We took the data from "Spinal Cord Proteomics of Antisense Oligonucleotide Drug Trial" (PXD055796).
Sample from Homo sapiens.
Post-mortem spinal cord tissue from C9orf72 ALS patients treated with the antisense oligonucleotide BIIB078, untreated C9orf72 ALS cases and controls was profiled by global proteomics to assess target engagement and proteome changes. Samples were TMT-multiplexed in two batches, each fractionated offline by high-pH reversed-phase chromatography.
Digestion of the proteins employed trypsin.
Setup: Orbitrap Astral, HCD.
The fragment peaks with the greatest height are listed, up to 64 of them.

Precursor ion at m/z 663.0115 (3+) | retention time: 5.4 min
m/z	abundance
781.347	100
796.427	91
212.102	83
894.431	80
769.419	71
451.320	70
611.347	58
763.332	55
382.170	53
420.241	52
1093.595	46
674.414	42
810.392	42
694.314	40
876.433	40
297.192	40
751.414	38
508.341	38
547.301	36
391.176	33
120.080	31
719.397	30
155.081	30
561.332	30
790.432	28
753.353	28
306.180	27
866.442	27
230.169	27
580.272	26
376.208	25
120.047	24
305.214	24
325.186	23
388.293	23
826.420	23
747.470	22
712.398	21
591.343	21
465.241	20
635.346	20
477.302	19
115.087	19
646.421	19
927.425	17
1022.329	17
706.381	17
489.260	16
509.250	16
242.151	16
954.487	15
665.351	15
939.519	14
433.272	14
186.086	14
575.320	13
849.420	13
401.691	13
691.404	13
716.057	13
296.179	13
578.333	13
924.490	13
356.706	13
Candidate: [+304.2071]-DC[+57.0215]NSLPGGLGTC[+57.0215]K[+304.2071]
Confidence: 0.99
Modified residues: a TMTpro tag on the N-terminus, carbamidomethylation on C2, carbamidomethylation on C12 and a TMTpro tag on K13
Elemental formula: C70[13C]14H141N19[15N]4O27S2
Precursor mass error: -1.7 ppm
Intensity explained: 48%
Protein: Ephrin type-A receptor 5 (EPHA5, P54756)
Position in protein: 136-148
Order not fixed by the main ion series: P6-G7, G8-L9
Marked peaks: 155.081 (internal PG), 212.102 (internal PGG), 305.214 (whole tag), 306.180 (y2^2), 325.186 (internal LPGG), 356.706 (y3^2), 376.208 (y4-18^2), 420.241 (b1), 451.320 (y1), 547.301 (y8^2), 580.272 (b2), 611.347 (y2), 694.314 (b3), 712.398 (y3), 751.414 (y4-18), 753.353 (a4), 763.332 (b4-18), 769.419 (y4), 781.347 (b4), 894.431 (b5), 939.519 (y6), 1093.595 (y8)